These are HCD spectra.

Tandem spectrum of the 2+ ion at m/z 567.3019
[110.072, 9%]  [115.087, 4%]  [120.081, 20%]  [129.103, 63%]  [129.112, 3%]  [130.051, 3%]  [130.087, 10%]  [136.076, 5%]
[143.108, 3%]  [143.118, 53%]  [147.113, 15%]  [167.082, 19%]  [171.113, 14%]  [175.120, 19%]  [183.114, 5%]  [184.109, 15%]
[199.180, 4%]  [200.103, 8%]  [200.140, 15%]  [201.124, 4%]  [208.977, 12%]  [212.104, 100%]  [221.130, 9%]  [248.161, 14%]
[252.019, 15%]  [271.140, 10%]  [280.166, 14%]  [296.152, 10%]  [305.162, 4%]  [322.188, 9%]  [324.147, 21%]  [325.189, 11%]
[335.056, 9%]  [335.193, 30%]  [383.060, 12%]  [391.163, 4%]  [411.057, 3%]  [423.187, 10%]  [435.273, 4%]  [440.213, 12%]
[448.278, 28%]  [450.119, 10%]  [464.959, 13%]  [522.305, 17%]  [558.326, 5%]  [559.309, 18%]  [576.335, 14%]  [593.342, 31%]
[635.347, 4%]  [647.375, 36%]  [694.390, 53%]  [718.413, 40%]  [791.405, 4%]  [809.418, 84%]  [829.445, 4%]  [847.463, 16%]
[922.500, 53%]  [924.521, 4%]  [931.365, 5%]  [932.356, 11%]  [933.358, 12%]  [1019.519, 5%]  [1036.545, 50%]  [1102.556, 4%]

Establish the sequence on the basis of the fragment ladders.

The 2+ precursor at m/z 567.3019 corresponds to a neutral mass of 1132.589 Da.

Here is the y series, read from the C-terminus and starting from water plus a proton (19.018):
y1 175.120: +156.102 = R
y2 322.188: +147.068 = F
y3 435.273: +113.085 = L/I
y4 522.305: +87.032 = S
y5 593.342: +71.037 = A
y6 694.390: +101.048 = T
y7 809.418: +115.028 = D
y8 922.500: +113.082 = L/I
y9 1036.545: +114.045 = N
Gap between the last y ion and the whole peptide (MH+): 97.05 = P

Series: b; read from: N-terminus; start: a proton (1.007):
b2 212.104: +211.097 = a mass that would fit N + P
b3 325.189: +113.085 = L/I
b4 440.213: +115.024 = D

Match: PNIDTASLFR, calculated mass 1132.588 Da. The ladders do not distinguish L from I.

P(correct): 0.99
Annotated peaks: 120.081 [imm. F] | 175.120 [y1] | 183.114 [int. SL-18] | 184.109 [a2] | 201.124 [int. SL] | 212.104 [b2] | 305.162 [y2-17] | 322.188 [y2] | 325.189 [b3] | 423.187 [b4-17] | 435.273 [y3] | 440.213 [b4] | 522.305 [y4] | 593.342 [y5] | 694.390 [y6] | 791.405 [y7-18] | 809.418 [y7] | 922.500 [y8] | 1019.519 [y9-17] | 1036.545 [y9]